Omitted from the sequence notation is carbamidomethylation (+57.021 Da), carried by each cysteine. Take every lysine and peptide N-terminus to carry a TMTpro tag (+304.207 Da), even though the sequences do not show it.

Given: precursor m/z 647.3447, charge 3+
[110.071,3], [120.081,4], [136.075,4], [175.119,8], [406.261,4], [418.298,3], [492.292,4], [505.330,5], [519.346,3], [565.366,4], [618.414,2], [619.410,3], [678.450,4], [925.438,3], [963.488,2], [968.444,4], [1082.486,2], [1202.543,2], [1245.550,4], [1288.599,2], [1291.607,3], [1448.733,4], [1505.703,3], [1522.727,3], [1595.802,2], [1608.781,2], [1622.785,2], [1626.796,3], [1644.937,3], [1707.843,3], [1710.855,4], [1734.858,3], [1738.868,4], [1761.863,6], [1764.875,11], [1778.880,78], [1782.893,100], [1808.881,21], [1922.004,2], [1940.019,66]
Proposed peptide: LFIYNPTSGEFLGR with a sodium ion in place of a proton (+21.982 Da); the site is not settled 40%; else another sequence or form 60%
Fragment annotation: 175.119 [y1] | 492.292 [y4] | 1522.727 [y13] | 418.298 [b1] | 565.366 [b2] | 678.450 [b3] | 1448.733 [b10] | 1595.802 [b11] | 968.444 [y9-NH3] | 1082.486 [y10-NH3] | 1245.550 [y11-NH3] | 1505.703 [y13-NH3] | 1940.019 [precursor] | 120.081 [immonium F] | 136.075 [immonium Y]

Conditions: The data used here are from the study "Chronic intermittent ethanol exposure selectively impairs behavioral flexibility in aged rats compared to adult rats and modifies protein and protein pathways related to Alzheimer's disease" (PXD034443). Derived from Rattus norvegicus. Sample conditions: material: hippocampus; time: aged (70 weeks old at start); tmt mix: ethanol gavage and water gavage rats; fraction: 19. Protease: trypsin. MS/MS acquired on Q Exactive HF.